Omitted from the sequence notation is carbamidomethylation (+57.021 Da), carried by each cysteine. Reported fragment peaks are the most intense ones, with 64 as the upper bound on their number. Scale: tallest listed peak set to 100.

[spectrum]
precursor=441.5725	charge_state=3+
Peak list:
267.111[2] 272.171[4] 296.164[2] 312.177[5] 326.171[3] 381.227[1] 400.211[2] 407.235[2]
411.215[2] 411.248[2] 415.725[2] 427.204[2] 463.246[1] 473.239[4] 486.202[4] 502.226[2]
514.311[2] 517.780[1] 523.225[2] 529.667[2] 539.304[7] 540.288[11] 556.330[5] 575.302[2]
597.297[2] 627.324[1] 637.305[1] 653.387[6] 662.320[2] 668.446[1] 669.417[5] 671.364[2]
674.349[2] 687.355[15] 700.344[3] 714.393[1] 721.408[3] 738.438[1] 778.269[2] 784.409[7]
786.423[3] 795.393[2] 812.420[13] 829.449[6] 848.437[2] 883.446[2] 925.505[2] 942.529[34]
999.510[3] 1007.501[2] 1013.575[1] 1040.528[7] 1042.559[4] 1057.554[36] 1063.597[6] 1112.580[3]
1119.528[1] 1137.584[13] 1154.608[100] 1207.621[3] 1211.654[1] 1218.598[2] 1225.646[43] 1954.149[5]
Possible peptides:
  PAPDLCIQRPR (confidence 99%)
Modified residues: only the fixed ones
Formula: C56H95N19O16S
Monoisotopic mass: 1321.6925 Da
Explained intensity: 68%
Bonds covered: 8 of 10
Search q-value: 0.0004
Protein: L-threonine 3-dehydrogenase, mitochondrial (Tdh, Q8K3F7)
Location: 182-192
Neutral mass: 1321.696 Da
Residues whose order the peaks leave open: Q8-R9, P10-R11
Fragment ions:
272.171: y2
326.171: int PDL
411.248: y3-NH3
486.202: int PDLC
539.304: y4-NH3
556.330: y4
669.417: y5
812.420: y6-NH3
829.449: y6
925.505: y7-NH3
942.529: y7
1040.528: y8-NH3
1057.554: y8
1137.584: y9-NH3
1154.608: y9
1225.646: y10

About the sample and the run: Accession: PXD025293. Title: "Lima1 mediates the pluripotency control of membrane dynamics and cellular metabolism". The analysed material came from Mus musculus. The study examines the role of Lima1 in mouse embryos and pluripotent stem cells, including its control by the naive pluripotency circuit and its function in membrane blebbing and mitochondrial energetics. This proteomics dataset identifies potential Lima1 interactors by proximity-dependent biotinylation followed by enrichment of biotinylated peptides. Recorded for this sample: treatment: proximity-dependent biotinylation of Lima1 interactors; extract: anti-biotin antibody enrichment of biotinylated peptides. Proteins were subjected to digestion with trypsin. Data were collected on timsTOF Pro. Note that fragments of known charge are reported as if singly charged.